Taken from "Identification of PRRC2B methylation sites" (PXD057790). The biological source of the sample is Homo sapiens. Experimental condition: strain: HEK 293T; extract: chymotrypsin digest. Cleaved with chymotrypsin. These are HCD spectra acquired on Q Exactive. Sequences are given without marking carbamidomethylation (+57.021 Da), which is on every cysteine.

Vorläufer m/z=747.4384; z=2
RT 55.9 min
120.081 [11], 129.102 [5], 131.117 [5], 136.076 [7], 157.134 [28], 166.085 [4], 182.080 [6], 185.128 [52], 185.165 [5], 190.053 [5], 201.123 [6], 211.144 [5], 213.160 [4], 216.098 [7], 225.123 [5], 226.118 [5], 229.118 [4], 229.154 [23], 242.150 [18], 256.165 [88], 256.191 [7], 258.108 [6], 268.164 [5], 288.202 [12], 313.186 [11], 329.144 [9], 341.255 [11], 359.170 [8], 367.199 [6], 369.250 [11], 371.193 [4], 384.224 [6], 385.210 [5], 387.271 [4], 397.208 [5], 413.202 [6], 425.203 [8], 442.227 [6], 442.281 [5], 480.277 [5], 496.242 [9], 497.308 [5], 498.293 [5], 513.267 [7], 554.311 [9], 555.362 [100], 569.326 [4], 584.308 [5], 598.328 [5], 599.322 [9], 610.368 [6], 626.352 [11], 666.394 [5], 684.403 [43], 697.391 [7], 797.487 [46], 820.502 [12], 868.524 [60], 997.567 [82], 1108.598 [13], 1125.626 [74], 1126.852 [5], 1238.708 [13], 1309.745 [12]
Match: ALALQEALEPAVRL
Confidence: very strong, 99%
Alternatives: -
Chemical formula: C67H116N18O20
Calculated monoisotopic mass: 1492.8613 Da
Mass error: +0.6 ppm
Matched intensity: 77%
Protein match: Exosome complex component MTR3 (EXOSC6, Q5RKV6)
Protein positions: 123-136
Species: Homo sapiens
Residues whose order the peaks leave open: A1-L2, P10-A11, R13-L14
Peak annotations:
120.081 [11] = none, 129.102 [5] = none, 131.117 [5] = none, 136.076 [7] = none, 157.134 [28] = a2, 166.085 [4] = none, 182.080 [6] = none, 185.128 [52] = b2, 185.165 [5] = none, 190.053 [5] = none, 201.123 [6] = none, 211.144 [5] = none, 213.160 [4] = none, 216.098 [7] = none, 225.123 [5] = none, 226.118 [5] = none, 229.118 [4] = none, 229.154 [23] = none, 242.150 [18] = internal-LQ, 256.165 [88] = b3, 256.191 [7] = none, 258.108 [6] = internal-QE, 268.164 [5] = internal-PAV, 288.202 [12] = y2, 313.186 [11] = internal-ALQ, 329.144 [9] = internal-QEA, 341.255 [11] = a4, 359.170 [8] = none, 367.199 [6] = none, 369.250 [11] = b4, 371.193 [4] = internal-LQE, 384.224 [6] = none, 385.210 [5] = none, 387.271 [4] = y3, 397.208 [5] = internal-EPAV, 413.202 [6] = none, 425.203 [8] = none, 442.227 [6] = internal-ALQE, 442.281 [5] = none, 480.277 [5] = b5-NH3, 496.242 [9] = none, 497.308 [5] = b5, 498.293 [5] = none, 513.267 [7] = none, 554.311 [9] = y10-H2O^2+, 555.362 [100] = y5, 569.326 [4] = none, 584.308 [5] = none, 598.328 [5] = none, 599.322 [9] = none, 610.368 [6] = none, 626.352 [11] = b6, 666.394 [5] = y6-H2O, 684.403 [43] = y6, 697.391 [7] = b7, 797.487 [46] = y7, 820.502 [12] = none, 868.524 [60] = y8, 997.567 [82] = y9, 1108.598 [13] = y10-NH3, 1125.626 [74] = y10, 1126.852 [5] = none, 1238.708 [13] = y11, 1309.745 [12] = y12